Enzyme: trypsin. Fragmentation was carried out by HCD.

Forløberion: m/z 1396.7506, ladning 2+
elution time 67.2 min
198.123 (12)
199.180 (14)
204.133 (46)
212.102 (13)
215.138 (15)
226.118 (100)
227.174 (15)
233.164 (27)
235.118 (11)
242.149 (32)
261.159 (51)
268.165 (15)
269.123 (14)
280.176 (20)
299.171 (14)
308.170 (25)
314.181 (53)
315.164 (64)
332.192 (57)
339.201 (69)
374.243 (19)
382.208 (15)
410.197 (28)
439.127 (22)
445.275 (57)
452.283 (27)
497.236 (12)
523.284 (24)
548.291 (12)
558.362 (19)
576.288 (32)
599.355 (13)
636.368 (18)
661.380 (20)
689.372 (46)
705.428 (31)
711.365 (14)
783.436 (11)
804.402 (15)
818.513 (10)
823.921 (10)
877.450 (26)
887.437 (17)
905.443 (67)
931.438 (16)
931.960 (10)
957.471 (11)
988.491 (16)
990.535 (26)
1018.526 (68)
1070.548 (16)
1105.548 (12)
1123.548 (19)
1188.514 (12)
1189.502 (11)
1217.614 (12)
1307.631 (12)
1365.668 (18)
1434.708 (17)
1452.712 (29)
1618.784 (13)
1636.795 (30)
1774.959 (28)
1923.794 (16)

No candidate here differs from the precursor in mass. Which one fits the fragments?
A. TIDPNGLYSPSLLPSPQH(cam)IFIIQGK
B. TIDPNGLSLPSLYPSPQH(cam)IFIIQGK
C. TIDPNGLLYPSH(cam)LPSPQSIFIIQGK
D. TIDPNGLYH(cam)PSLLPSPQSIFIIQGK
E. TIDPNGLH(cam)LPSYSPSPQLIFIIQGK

Final answer: E, TIDPNGLH(cam)LPSYSPSPQLIFIIQGK.

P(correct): 0.90
Labelled peaks: 204.133 (y2); 332.192 (y3); 445.275 (y4); 558.362 (y5); 705.428 (y6); 818.513 (y7); 1774.959 (y16); 215.138 (b2); 711.365 (b7); 905.443 (b8); 1018.526 (b9); 1365.668 (b12); 1452.712 (b13); 1636.795 (b15); 314.181 (y3-H2O); 315.164 (y3-NH3); 887.437 (b8-H2O); 1434.708 (b13-H2O); 1618.784 (b15-H2O); 877.450 (a8); 990.535 (a9); 269.123 (int. PNG); 299.171 (int. IQG); 339.201 (int. PQL); 374.243 (int. LIF); 382.208 (int. PNGL); 452.283 (int. PQLI); 523.284 (int. PSPQL); 576.288 (int. PNGLH(cam)); 599.355 (int. PQLIF); 636.368 (int. PSPQLI); 689.372 (int. PNGLH(cam)L)